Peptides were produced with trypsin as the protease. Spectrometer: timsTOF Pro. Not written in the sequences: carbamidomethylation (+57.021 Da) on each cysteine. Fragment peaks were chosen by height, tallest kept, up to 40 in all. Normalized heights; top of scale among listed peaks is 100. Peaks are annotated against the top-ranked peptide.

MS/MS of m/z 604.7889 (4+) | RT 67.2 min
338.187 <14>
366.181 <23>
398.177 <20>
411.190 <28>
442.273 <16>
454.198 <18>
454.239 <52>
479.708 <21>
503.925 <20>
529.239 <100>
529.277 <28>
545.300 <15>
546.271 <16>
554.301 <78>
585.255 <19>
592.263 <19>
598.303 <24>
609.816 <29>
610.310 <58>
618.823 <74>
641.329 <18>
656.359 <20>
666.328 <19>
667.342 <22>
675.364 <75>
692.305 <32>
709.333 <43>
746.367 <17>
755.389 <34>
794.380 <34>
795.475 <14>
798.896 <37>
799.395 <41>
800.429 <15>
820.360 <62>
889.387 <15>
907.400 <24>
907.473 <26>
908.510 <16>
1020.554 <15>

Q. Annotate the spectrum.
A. 338.187 is a3, 366.181 is b3, 454.198 is b7(2+), 454.239 is y8(2+), 503.925 is y13(3+), 529.239 is b4, 529.277 is y5, 545.300 is y10-H2O(2+), 554.301 is y10(2+), 609.816 is y11-H2O(2+), 610.310 is y11-NH3(2+), 618.823 is y11(2+), 666.328 is y6, 675.364 is y12(2+), 692.305 is b5, 746.367 is y13-H2O(2+), 755.389 is y13(2+), 794.380 is y7, 798.896 is y14(2+), 799.395 is y14(2+) iso1, 820.360 is b6, 889.387 is b7-H2O, 907.400 is b7, 907.473 is y8, 1020.554 is y9

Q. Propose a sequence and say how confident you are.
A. DLHYYQSCLESILQHSSHAK
ID confidence: 99%

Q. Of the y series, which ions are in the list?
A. y5, y6, y7, y8, y9, y10, y11, y12, y13 and y14.

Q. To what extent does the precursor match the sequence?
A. The error is -0.5 ppm, given a calculated m/z of 604.7892.

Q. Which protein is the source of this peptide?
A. Ras-related GTP-binding protein A (EDS130_LOCUS11148, A0A814BGV5, Adineta ricciae), residues 98 to 117; the same sequence is also encoded elsewhere (other genes: 3).